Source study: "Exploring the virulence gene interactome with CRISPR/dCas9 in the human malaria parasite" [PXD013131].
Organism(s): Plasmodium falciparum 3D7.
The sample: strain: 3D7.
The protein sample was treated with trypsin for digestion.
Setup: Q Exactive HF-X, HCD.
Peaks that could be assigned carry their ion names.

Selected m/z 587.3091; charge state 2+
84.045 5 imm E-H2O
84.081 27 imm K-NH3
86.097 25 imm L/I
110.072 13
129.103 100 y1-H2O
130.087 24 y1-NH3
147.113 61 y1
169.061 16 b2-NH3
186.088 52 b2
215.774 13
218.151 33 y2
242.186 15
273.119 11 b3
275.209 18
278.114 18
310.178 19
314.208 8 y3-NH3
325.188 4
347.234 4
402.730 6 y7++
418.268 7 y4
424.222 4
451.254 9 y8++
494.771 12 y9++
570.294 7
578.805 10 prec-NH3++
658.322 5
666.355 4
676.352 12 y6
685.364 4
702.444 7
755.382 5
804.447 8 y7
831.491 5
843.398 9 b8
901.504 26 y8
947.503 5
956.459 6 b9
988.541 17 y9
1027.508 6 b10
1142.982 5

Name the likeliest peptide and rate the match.
- GQSPKEESIAK 99%